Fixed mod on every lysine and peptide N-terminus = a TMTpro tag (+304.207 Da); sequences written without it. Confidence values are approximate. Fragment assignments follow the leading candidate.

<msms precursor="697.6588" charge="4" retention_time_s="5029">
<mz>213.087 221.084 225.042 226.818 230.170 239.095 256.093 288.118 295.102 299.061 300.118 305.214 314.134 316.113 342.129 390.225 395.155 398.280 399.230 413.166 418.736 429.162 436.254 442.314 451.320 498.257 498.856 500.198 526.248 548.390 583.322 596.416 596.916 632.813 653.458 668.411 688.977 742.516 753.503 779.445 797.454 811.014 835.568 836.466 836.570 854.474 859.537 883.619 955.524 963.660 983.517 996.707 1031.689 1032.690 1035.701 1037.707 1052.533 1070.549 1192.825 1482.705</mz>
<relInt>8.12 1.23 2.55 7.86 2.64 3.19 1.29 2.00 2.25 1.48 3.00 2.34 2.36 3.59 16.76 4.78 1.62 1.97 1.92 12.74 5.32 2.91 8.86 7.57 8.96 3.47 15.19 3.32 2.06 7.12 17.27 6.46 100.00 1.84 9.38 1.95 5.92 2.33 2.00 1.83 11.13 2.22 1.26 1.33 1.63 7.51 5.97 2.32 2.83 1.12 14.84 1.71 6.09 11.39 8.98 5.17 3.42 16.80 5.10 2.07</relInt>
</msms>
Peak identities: 213.087 (int(PD)), 288.118 (int(TGE)), 300.118 (int(SPD)), 305.214 (intact tag), 314.134 (int(ESP)), 316.113 (int(DEA)), 342.129 (int(PDE)), 398.280 (y5^3), 413.166 (int(PDEA)), 429.162 (int(ESPD)), 436.254 (b1), 442.314 (y2^2), 451.320 (y1), 498.856 (y3^2), 526.248 (int(PDEAL)), 548.390 (y4^2), 583.322 (b2), 596.916 (y5^2), 653.458 (y6^2), 668.411 (a3), 688.977 (y7^2), 742.516 (int(PVLK)), 753.503 (y8^2), 779.445 (b4-H2O), 797.454 (b4), 811.014 (y9^2), 836.466 (b5-H2O), 854.474 (b5), 859.537 (y10^2), 883.619 (y2), 955.524 (a6), 983.517 (b6), 996.707 (y3), 1052.533 (b7-H2O), 1070.549 (b7), 1192.825 (y5), 1482.705 (b11)
Putative IDs:
* MFITGESPDEALPVLKK (0.99)
PTMs: only the fixed ones; Bond coverage: 15 of 16; Organism: Bdellovibrio bacteriovorus

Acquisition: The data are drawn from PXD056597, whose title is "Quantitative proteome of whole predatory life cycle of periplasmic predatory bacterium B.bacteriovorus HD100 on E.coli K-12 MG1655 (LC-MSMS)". The biological material was derived from Bdellovibrio bacteriovorus HD100. Recorded for this sample: strain: HD100 and K-12 MG1655; material: cell pellet; genotype: wild type; medium: Ca/HEPES buffer. Protein cleavage by trypsin. These spectra were measured on Orbitrap Fusion Lumos.